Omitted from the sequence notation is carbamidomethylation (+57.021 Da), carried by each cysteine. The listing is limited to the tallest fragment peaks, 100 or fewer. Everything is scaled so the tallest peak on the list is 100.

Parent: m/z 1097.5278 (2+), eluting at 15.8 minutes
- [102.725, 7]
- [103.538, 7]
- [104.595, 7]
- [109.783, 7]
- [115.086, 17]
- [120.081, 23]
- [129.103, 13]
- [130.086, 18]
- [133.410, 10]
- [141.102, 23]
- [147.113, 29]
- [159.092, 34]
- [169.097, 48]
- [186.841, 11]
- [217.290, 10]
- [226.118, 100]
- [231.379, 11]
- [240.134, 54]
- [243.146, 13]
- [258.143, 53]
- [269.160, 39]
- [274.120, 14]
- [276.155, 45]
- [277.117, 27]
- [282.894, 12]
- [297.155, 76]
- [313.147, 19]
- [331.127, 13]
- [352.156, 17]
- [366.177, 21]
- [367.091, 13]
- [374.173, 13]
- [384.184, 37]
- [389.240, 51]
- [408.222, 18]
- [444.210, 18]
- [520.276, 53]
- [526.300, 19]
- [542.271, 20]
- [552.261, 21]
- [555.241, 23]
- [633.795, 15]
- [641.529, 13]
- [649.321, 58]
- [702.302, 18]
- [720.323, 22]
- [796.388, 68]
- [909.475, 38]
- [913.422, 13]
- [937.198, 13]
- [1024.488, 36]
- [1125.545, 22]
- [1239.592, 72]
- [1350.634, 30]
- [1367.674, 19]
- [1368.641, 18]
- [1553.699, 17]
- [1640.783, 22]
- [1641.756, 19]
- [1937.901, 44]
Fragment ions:
120.081  imm F
129.103  y1-18
130.086  y1-17
141.102  internal-PA-28
147.113  y1
159.092  imm W
169.097  internal-PA
226.118  internal-PAG
240.134  b3-18
258.143  b3
274.120  internal-SW
276.155  y2
277.117  internal-FE
297.155  internal-PAGA
331.127  internal-NTD
374.173  internal-EMI
384.184  internal-PAGAS
389.240  y3
408.222  b5-18
444.210  internal-NTDL
520.276  y4
649.321  y5
796.388  y6
909.475  y7
1024.488  y8
1125.545  y9
1239.592  y10
1350.634  y11-17
1640.783  y13
Match: GSLPAGASWQNTDLFEMIEK (secure)
Modifications: none; Chemical formula: C97H148N24O32S; Theoretical neutral mass: 2193.0412 Da; Mass error: -0.1 ppm; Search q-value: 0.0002; Residues whose order the peaks leave open: G1-L3, P4-A7, S8-Q10

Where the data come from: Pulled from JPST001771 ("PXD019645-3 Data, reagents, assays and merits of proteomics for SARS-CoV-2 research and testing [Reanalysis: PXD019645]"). Sample details: material: cells. The digest was prepared with trypsin. Which instrument? Orbitrap Fusion Lumos.